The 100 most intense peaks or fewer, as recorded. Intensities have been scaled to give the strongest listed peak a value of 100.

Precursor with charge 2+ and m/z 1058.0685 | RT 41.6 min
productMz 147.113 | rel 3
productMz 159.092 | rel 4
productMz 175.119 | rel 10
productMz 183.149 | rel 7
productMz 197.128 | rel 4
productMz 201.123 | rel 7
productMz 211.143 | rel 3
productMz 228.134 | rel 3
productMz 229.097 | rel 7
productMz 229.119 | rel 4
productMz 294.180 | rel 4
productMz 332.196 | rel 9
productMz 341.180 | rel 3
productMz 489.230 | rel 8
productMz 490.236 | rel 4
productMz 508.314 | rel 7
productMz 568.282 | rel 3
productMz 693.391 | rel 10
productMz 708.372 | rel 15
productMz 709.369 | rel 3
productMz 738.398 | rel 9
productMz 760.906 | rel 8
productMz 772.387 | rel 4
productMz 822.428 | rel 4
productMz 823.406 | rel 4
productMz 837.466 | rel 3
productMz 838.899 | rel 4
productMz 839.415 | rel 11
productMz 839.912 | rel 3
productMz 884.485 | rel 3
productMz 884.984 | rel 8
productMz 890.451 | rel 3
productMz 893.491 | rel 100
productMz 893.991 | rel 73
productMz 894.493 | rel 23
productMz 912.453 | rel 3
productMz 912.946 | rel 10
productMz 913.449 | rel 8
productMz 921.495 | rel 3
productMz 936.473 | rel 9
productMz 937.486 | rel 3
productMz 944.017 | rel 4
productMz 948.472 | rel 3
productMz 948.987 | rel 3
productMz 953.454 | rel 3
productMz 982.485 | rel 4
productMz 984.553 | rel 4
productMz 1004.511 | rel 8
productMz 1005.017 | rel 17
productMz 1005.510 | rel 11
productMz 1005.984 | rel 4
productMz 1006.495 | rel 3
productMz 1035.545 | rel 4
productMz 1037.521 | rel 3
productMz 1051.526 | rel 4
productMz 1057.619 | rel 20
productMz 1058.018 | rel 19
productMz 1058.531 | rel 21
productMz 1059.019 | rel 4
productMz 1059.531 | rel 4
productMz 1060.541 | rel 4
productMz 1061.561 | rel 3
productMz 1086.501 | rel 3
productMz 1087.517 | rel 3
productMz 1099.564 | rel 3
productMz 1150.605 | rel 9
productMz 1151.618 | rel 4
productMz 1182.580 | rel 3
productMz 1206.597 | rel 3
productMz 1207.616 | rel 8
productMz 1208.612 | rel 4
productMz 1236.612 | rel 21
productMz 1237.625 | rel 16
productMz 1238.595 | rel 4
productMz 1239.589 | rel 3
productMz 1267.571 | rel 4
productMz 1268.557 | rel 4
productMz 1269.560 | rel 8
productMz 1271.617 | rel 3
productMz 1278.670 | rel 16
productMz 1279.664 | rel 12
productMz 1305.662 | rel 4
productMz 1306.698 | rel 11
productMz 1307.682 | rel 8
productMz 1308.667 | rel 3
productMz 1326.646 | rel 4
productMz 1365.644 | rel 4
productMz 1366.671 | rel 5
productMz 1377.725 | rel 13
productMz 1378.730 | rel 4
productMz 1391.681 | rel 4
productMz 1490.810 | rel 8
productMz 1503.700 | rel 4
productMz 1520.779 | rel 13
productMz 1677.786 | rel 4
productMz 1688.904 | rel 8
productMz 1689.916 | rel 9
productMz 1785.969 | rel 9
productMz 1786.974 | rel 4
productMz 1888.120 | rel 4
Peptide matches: {"EVTPPTLVQTQVEGGATLFK": "secure"}
Mods: none
Precursor error: -1.6 ppm
Bonds covered: 13 of 19
Protein match: Asparagine--tRNA ligase, cytoplasmic (NARS1, O43776)
Organism: Homo sapiens
Observed mass: 2114.122 Da
Interpreted peaks:
ion	m/z
y1	147.113
a2	201.123
b2	229.119
y2	294.180
y4	508.314
y7	693.391
b7	738.398
y8	822.428
b8	837.466
y17-H2O++	884.485
y17-NH3++	884.984
y17++	893.491
y17++ isotope	893.991
y17++ 2nd isotope	894.493
y9	921.495
y18++	944.017
y19-H2O++	984.553
y11	1150.605
y11 isotope	1151.618
y12	1278.670
y12 isotope	1279.664
y13	1377.725
y13 isotope	1378.730
y14	1490.810
y16	1688.904
y16 isotope	1689.916
y17	1785.969
y17 isotope	1786.974

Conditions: organism=Homo sapiens. Conditions of this sample: run type: fraction series; strain: Hep3B; material: cells; health: hepatocellular carcinoma; method: Q Exactive, data-dependent LC-MS/MS; fraction: fraction 9. Fragmentation: HCD.